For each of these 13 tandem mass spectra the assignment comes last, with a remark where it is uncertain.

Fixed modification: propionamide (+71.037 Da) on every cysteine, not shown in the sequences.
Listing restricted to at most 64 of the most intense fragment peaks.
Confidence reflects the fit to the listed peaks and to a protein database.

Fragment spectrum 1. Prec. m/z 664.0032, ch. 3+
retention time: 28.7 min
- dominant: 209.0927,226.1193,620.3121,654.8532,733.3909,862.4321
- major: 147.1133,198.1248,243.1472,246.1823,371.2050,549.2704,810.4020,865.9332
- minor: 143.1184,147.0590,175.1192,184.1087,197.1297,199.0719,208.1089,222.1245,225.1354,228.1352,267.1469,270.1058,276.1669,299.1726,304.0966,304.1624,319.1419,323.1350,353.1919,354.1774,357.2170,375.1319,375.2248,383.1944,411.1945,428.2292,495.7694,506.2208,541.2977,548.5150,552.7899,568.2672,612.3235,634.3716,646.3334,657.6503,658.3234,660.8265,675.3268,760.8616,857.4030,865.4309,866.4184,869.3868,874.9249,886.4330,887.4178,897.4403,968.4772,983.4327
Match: NKQGLETDNKELACEVK, 0.99
Monoisotopic mass: 1988.9837 Da
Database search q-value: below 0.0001
Precursor neutral mass: 1988.988 Da
Ions assigned: 147.1133 = y1 | 246.1823 = y2 | 375.2248 = y3 | 549.2704 = y4 | 620.3121 = y5 | 733.3909 = y6 | 862.4321 = y7 | 495.7694 = y8^2 | 552.7899 = y9^2 | 660.8265 = y11^2 | 810.4020 = y14^2 | 243.1472 = b2 | 371.2050 = b3 | 428.2292 = b4 | 886.4330 = b8 | 357.2170 = y3-H2O | 865.4309 = y15-H2O^2 | 225.1354 = b2-H2O | 226.1193 = b2-NH3 | 353.1919 = b3-H2O | 354.1774 = b3-NH3 | 411.1945 = b4-NH3 | 983.4327 = b9-NH3 | 658.3234 = precursor-NH3^3 | 299.1726 = QGL internal | 304.0966 = CE internal | 375.1319 = ACE internal

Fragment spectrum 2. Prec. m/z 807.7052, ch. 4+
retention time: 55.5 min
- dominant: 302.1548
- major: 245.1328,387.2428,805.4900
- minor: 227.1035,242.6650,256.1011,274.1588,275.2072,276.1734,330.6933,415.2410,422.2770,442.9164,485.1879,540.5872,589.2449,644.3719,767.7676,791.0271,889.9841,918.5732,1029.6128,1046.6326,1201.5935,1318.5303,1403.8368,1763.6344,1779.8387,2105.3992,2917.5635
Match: IMGIPEEEQM(+15.99)GLLRVISGVLQLGNIVFKK, 0.90
Monoisotopic mass: 3226.7822 Da
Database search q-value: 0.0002
Precursor neutral mass: 3226.792 Da
Ions assigned: 275.2072 = y2 | 422.2770 = y3 | 805.4900 = y7 | 918.5732 = y8 | 1046.6326 = y9 | 387.2428 = y10^3 | 245.1328 = b2 | 302.1548 = b3 | 415.2410 = b4 | 1029.6128 = y9-NH3 | 274.1588 = a3 | 227.1035 = PE internal | 485.1879 = PEEE internal

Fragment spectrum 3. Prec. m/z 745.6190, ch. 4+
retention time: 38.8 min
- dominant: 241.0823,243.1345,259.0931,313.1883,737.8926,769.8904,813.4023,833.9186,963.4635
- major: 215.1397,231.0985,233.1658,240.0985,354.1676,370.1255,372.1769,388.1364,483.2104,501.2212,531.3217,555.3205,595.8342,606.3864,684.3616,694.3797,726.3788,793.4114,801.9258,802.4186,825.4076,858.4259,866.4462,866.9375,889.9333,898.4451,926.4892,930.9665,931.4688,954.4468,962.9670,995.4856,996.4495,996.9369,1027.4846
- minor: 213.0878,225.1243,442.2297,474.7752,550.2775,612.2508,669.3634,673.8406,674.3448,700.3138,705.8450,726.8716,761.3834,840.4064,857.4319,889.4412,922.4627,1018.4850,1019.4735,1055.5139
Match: IAQLEEELEEEQSNM(+15.99)ELLNDRFRK, 0.99
Monoisotopic mass: 2978.4291 Da
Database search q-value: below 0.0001
Precursor neutral mass: 2978.447 Da
Ions assigned: 606.3864 = y4 | 474.7752 = y7^2 | 531.3217 = y8^2 | 595.8342 = y9^2 | 669.3634 = y10^2 | 726.3788 = y11^2 | 769.8904 = y12^2 | 833.9186 = y13^2 | 898.4451 = y14^2 | 962.9670 = y15^2 | 1027.4846 = y16^2 | 313.1883 = b3 | 555.3205 = b5 | 684.3616 = b6 | 813.4023 = b7 | 926.4892 = b8 | 1055.5139 = b9 | 694.3797 = y11-CH4SO^2 | 737.8926 = y12-CH4SO^2 | 761.3834 = y12-NH3^2 | 801.9258 = y13-CH4SO^2 | 825.4076 = y13-NH3^2 | 866.4462 = y14-CH4SO^2 | 889.4412 = y14-H2O^2 | 889.9333 = y14-NH3^2 | 930.9665 = y15-CH4SO^2 | 954.4468 = y15-NH3^2 | 995.4856 = y16-CH4SO^2 | 1018.4850 = y16-H2O^2 | 354.1676 = LEE-H2O internal | 370.1255 = EEE-H2O internal | 372.1769 = LEE internal | 388.1364 = EEE internal | 442.2297 = AQLE internal | 501.2212 = LEEE internal | 931.4688 = y15-CH4SO^2 isotope | 963.4635 = y15^2 isotope

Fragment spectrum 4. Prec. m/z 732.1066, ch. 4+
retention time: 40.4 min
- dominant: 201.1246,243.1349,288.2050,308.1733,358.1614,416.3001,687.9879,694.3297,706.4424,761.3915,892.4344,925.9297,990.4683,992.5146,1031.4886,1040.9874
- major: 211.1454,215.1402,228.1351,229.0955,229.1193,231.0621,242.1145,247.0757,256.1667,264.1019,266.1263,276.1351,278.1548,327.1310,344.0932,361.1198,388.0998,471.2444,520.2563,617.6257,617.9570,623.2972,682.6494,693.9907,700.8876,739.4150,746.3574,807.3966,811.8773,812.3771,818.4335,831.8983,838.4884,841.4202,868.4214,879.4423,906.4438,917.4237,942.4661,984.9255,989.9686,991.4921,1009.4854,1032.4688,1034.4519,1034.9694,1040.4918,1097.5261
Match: VAHAKEENLSM(+15.99)HQMLDQTLLELNNM, 0.80 / VAHAKEENLSMHQM(+15.99)LDQTLLELNNM, 0.10
Positional isomers that this scan does not fully resolve.
Precursor neutral mass: 2924.397 Da
Ions assigned (top candidate): 264.1019 = y2 | 308.1733 = b3 | 879.4423 = b8 | 992.5146 = b9 | 746.3574 = b13^2 | 811.8773 = b14^2 | 868.4214 = b15^2 | 925.9297 = b16^2 | 617.6257 = b16^3 | 989.9686 = b17^2 | 1040.4918 = b18^2 | 693.9907 = b18^3 | 247.0757 = y2-NH3 | 361.1198 = y3-NH3 | 841.4202 = y14-H2O^2 | 917.4237 = b16-NH3^2 | 1031.4886 = b18-H2O^2 | 617.9570 = b16^3 isotope | 812.3771 = b14^2 isotope | 990.4683 = b17^2 isotope | 1040.9874 = b18^2 isotope

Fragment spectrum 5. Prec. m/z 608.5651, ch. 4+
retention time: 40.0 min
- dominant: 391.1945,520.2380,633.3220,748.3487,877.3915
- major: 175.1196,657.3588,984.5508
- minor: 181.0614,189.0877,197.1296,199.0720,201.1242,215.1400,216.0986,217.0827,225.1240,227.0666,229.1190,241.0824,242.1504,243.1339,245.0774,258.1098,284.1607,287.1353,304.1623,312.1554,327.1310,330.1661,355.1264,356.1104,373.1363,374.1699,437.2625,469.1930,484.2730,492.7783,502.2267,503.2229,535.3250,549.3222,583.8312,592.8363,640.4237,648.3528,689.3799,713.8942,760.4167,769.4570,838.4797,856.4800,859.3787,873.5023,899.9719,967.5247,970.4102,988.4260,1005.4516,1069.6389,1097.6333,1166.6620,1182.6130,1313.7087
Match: KIRELESQISELQEDLESER, 0.99
Monoisotopic mass: 2430.2238 Da
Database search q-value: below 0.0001
Precursor neutral mass: 2430.231 Da
Ions assigned: 175.1196 = y1 | 304.1623 = y2 | 391.1945 = y3 | 520.2380 = y4 | 633.3220 = y5 | 748.3487 = y6 | 877.3915 = y7 | 1005.4516 = y8 | 769.4570 = b6 | 984.5508 = b8 | 492.7783 = b8^2 | 1097.6333 = b9 | 549.3222 = b9^2 | 592.8363 = b10^2 | 1313.7087 = b11 | 657.3588 = b11^2 | 713.8942 = b12^2 | 899.9719 = b15^2 | 287.1353 = y2-NH3 | 374.1699 = y3-NH3 | 502.2267 = y4-H2O | 859.3787 = y7-H2O | 988.4260 = y8-NH3 | 838.4797 = b7-H2O | 967.5247 = b8-NH3 | 1166.6620 = b10-H2O | 583.8312 = b10-H2O^2 | 648.3528 = b11-H2O^2 | 1069.6389 = a9 | 189.0877 = ES-CO internal | 199.0720 = ES-H2O internal | 201.1242 = IS internal | 215.1400 = EL-CO internal | 216.0986 = SQ internal | 217.0827 = ES internal | 225.1240 = EL-H2O internal | 227.0666 = ED-H2O internal | 229.1190 = DL internal | 242.1504 = QI internal | 243.1339 = EL internal | 245.0774 = ED internal | 258.1098 = QE internal | 312.1554 = LES-H2O internal | 330.1661 = LES internal | 355.1264 = QED-H2O internal | 373.1363 = QED internal

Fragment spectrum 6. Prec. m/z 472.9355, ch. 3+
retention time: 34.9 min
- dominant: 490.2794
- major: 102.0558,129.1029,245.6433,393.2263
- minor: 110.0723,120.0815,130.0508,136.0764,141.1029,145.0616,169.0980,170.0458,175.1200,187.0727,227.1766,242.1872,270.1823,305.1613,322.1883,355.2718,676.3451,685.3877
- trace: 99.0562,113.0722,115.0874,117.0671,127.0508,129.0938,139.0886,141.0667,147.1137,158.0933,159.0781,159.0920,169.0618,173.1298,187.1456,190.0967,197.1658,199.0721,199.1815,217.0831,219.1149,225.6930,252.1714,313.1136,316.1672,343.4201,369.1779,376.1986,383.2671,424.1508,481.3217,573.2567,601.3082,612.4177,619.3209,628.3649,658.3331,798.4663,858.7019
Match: IKILGSEGEPAFR, 0.98
Monoisotopic mass: 1415.7773 Da
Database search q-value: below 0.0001
Precursor neutral mass: 1415.785 Da
Ions assigned: 175.1200 = y1 | 322.1883 = y2 | 393.2263 = y3 | 490.2794 = y4 | 245.6433 = y4^2 | 619.3209 = y5 | 676.3451 = y6 | 242.1872 = b2 | 355.2718 = b3 | 158.0933 = y1-NH3 | 305.1613 = y2-NH3 | 376.1986 = y3-NH3 | 601.3082 = y5-H2O | 658.3331 = y6-H2O | 117.0671 = GS-CO internal | 127.0508 = GS-H2O internal | 141.1029 = PA-CO internal | 145.0616 = GS internal | 159.0781 = EG-CO internal | 169.0618 = EG-H2O internal | 169.0980 = PA internal | 187.0727 = EG internal | 199.0721 = SE-H2O internal | 199.1815 = IL-CO internal | 217.0831 = SE internal | 219.1149 = AF internal | 227.1766 = IL internal | 316.1672 = PAF internal | 102.0558 = Imm-E | 120.0815 = Imm-F

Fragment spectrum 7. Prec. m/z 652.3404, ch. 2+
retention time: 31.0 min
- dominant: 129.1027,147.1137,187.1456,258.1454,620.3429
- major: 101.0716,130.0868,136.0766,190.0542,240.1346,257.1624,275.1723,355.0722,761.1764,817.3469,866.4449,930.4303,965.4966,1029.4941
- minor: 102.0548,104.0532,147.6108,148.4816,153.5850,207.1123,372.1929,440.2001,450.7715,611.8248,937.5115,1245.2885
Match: (+42.01)-M(+15.99)VDREQLVQK, 0.99
Monoisotopic mass: 1302.6602 Da
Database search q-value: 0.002
Precursor neutral mass: 1302.666 Da
Ions assigned: 147.1137 = y1 | 275.1723 = y2 | 450.7715 = y7^2 | 190.0542 = b1 | 817.3469 = b6 | 930.4303 = b7 | 1029.4941 = b8 | 129.1027 = y1-H2O | 130.0868 = y1-NH3 | 257.1624 = y2-H2O | 258.1454 = y2-NH3 | 866.4449 = b7-CH4SO | 620.3429 = precursor-CH4SO^2 | 101.0716 = Imm-Q | 102.0548 = Imm-E | 104.0532 = Imm-M

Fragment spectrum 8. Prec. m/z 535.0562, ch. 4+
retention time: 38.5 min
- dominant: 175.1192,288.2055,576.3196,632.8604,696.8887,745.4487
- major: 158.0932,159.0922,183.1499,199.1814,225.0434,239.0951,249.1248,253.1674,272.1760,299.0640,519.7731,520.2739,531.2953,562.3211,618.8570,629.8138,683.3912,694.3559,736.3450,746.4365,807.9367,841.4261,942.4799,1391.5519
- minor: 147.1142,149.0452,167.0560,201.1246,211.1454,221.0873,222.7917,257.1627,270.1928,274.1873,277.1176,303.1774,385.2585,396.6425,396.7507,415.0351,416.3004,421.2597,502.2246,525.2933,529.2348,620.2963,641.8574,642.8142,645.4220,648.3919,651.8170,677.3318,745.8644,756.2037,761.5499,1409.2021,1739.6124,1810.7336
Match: IRPDSSRPELLQPLNFVR, 0.99
Monoisotopic mass: 2136.1804 Da
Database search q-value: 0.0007
Precursor neutral mass: 2136.196 Da
Ions assigned: 175.1192 = y1 | 274.1873 = y2 | 421.2597 = y3 | 648.3919 = y5 | 745.4487 = y6 | 270.1928 = b2 | 519.7731 = b9^2 | 576.3196 = b10^2 | 632.8604 = b11^2 | 696.8887 = b12^2 | 158.0932 = y1-NH3 | 257.1627 = y2-NH3 | 253.1674 = b2-NH3

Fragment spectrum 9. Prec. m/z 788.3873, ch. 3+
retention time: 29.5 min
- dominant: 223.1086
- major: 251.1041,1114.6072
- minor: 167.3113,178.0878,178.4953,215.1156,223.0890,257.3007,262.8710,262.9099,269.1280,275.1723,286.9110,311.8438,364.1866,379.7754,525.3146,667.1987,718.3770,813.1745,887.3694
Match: SYLSGGAGAAGGGGADPGNKKWEQK, 0.60
Precursor neutral mass: 2362.140 Da
Ions assigned: 275.1723 = y2 | 718.3770 = y5 | 1114.6072 = y9 | 251.1041 = b2 | 364.1866 = b3 | 223.1086 = a2 | 525.3146 = PGNKK internal

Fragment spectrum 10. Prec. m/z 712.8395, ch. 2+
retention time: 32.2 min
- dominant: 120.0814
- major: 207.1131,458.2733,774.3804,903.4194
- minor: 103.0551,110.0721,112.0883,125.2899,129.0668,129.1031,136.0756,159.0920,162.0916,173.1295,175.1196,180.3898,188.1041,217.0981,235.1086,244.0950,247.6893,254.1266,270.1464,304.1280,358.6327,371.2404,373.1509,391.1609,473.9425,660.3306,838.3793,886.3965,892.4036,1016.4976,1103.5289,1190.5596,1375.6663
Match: FSSSIENSDSPVR, 0.99
Monoisotopic mass: 1423.6579 Da
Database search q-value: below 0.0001
Precursor neutral mass: 1423.664 Da
Ions assigned: 175.1196 = y1 | 371.2404 = y3 | 458.2733 = y4 | 660.3306 = y6 | 774.3804 = y7 | 903.4194 = y8 | 1016.4976 = y9 | 1103.5289 = y10 | 1190.5596 = y11 | 235.1086 = b2 | 886.3965 = y8-NH3 | 217.0981 = b2-H2O | 304.1280 = b3-H2O | 391.1609 = b4-H2O | 207.1131 = a2 | 244.0950 = EN internal | 112.0883 = Imm-R-NH3 | 120.0814 = Imm-F

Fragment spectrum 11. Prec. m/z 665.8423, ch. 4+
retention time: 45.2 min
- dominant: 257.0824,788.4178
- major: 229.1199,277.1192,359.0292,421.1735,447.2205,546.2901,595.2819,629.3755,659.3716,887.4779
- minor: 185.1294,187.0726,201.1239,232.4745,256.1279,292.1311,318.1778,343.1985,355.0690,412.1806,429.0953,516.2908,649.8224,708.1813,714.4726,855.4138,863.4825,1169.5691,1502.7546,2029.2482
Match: SGFEPASLKEEVGEEAIVELVENGK, 0.90
Monoisotopic mass: 2659.3229 Da
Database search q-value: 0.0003
Precursor neutral mass: 2659.340 Da
Ions assigned: 318.1778 = y3 | 447.2205 = y4 | 546.2901 = y5 | 659.3716 = y6 | 788.4178 = y7 | 887.4779 = y8 | 292.1311 = b3 | 421.1735 = b4 | 256.1279 = PAS internal

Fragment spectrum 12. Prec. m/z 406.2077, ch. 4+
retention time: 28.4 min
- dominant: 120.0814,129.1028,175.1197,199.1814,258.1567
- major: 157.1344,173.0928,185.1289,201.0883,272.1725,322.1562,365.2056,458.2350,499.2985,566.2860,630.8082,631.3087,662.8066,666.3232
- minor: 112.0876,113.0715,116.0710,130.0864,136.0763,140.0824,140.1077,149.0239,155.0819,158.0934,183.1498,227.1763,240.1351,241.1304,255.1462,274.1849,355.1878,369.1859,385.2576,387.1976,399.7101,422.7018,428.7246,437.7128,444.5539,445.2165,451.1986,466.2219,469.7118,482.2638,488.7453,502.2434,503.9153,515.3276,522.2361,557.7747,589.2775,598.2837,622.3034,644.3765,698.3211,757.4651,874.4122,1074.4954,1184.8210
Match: LLAEKEREMAEM(+15.99)R, 0.99
Monoisotopic mass: 1620.7964 Da
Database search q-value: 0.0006
Precursor neutral mass: 1620.802 Da
Ions assigned: 175.1197 = y1 | 322.1562 = y2 | 451.1986 = y3 | 522.2361 = y4 | 469.7118 = y7^2 | 598.2837 = y9^2 | 662.8066 = y10^2 | 698.3211 = y11^2 | 227.1763 = b2 | 158.0934 = y1-NH3 | 258.1567 = y2-CH4SO | 387.1976 = y3-CH4SO | 458.2350 = y4-CH4SO | 437.7128 = y7-CH4SO^2 | 566.2860 = y9-CH4SO^2 | 589.2775 = y9-H2O^2 | 630.8082 = y10-CH4SO^2 | 666.3232 = y11-CH4SO^2 | 199.1814 = a2 | 112.0876 = Imm-R-NH3 | 631.3087 = y10-CH4SO^2 isotope

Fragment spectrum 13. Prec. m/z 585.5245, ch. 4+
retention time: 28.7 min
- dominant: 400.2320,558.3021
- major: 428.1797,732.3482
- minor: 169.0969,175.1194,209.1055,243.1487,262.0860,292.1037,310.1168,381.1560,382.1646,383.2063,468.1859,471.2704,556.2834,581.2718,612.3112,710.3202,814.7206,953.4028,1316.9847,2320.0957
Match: GDHASLENEKPGTGDVCSAPAGR, 0.99
Monoisotopic mass: 2338.0608 Da
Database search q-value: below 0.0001
Precursor neutral mass: 2338.069 Da
Ions assigned: 175.1194 = y1 | 400.2320 = y4 | 471.2704 = y5 | 558.3021 = y6 | 732.3482 = y7 | 310.1168 = b3 | 381.1560 = b4 | 468.1859 = b5 | 581.2718 = b6 | 710.3202 = b7 | 953.4028 = b9 | 383.2063 = y4-NH3 | 292.1037 = b3-H2O | 169.0969 = AP internal | 209.1055 = HA internal | 262.0860 = CS internal | 428.1797 = PGTGD internal

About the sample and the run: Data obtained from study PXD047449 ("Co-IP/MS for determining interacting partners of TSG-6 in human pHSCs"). Sample organism: Homo sapiens. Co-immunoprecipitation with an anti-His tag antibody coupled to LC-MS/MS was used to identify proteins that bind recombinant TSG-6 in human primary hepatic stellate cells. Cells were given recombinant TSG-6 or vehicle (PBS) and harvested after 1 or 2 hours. Experimental condition: material: primary hepatic stellate cells; treatment: recombinant His-tagged TSG-6; time: 2 h; extract: anti-His tag co-immunoprecipitation. Proteolysis was carried out with trypsin. Acquisition details: instrument Orbitrap Fusion, fragmentation HCD.